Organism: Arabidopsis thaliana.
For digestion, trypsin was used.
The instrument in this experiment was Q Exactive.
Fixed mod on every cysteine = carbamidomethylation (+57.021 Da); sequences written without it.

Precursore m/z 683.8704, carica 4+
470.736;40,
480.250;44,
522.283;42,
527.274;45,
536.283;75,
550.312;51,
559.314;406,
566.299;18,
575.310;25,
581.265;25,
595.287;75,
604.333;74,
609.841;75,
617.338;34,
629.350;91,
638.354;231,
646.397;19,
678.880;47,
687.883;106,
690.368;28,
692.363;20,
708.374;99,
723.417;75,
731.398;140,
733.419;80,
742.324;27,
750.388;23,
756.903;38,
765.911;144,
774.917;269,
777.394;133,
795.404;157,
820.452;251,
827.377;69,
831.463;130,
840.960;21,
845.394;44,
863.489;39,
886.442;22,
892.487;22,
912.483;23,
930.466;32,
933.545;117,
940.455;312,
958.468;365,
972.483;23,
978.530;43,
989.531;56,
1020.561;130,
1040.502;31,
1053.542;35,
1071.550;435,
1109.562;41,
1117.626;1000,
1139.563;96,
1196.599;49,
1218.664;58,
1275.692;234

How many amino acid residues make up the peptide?
Residues: 25.

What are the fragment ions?
646.397 (y5) | 733.419 (y6 +S) | 820.452 (y7 +S) | 933.545 (y8 +L) | 1020.561 (y9 +S) | 1117.626 (y10 +P) | 559.314 (y10 2+) | 1218.664 (y11 +T) | 609.841 (y11 2+) | 1275.692 (y12 +G) | 638.354 (y12 2+) | 687.883 (y13 2+ +V) | 731.398 (y14 2+ +S) | 774.917 (y15 2+ +S) | 831.463 (y16 2+ +L) | 480.250 (b4) | 595.287 (b5 +D) | 708.374 (b6 +L) | 795.404 (b7 +S) | 958.468 (b8 +Y) | 1071.550 (b9 +L) | 536.283 (b9 2+) | 629.350 (y5-NH3) | 550.312 (y10-H2O 2+) | 678.880 (y13-H2O 2+) | 765.911 (y15-H2O 2+) | 690.368 (b6-H2O) | 777.394 (b7-H2O) | 940.455 (b8-H2O) | 470.736 (b8-H2O 2+) | 1053.542 (b9-H2O) | 527.274 (b9-H2O 2+) | 930.466 (a8)

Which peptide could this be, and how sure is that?
TQHLDLSYLLSSVGTPSLSSTEIRK (prob. 99%)

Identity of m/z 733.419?
The peak at m/z 733.419 is y6: the last 6 residues (STEIRK), charge 1+.

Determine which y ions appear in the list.
y5, y6, y7, y8, y9, y10, y11, y12, y13, y14, y15 and y16.

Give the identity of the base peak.
m/z 1117.626 is identified as y10, representing the last 10 residues (PSLSSTEIRK), charge 1+.

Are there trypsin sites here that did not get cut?
1, located after R24.